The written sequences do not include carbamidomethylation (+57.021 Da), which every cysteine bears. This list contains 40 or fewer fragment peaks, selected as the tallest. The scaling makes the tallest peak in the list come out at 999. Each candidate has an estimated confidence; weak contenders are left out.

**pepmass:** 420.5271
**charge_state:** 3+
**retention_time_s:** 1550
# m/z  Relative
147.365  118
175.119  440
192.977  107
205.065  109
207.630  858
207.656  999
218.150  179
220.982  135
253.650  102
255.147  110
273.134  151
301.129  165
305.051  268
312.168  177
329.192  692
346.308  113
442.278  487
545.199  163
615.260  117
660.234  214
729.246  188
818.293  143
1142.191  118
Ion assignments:
175.119  y1+
255.147  y2-NH3+
273.134  a2+
301.129  b2+
312.168  y3-NH3+
329.192  y3+
442.278  y4+
545.199  b4+
660.234  b5+
729.246  b6-H2O+
818.293  b7+
Peptide matches:
#1 HYDEDSAIGPR | 0.99
Modified residues: none; Formula: C53H78N16O20; Error: +1.3 ppm; Cleavages seen: 6 of 10; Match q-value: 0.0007; From protein: Augurin (ECRG4, Q9H1Z8); Taxon: Homo sapiens; Measured neutral mass: 1258.559 Da

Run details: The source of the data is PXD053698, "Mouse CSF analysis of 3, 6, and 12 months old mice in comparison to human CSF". The study covers Homo sapiens and Mus musculus. The study develops an improved cisterna magna sampling method that yields larger volumes of blood-free cerebrospinal fluid from individual mice. Mouse CSF from wild-type mice at 3, 6 and 12 months, including repeated sampling of the same mice, was profiled by label-free proteomics and compared with human CSF from subjects without neurological disease. 5 µl CSF digested with LysC/trypsin in deoxycholate buffer, reduced/alkylated, STAGE-tip C18 desalted; nanoLC C18 30 cm column, 200 min gradient, Q Exactive top-10 data-dependent acquisition, label-free quantification. Recorded for this sample: clinical group: no history of neurological disease; material: cerebrospinal fluid. Proteins were proteolysed with trypsin. Acquisition details: instrument Q Exactive, fragmentation HCD.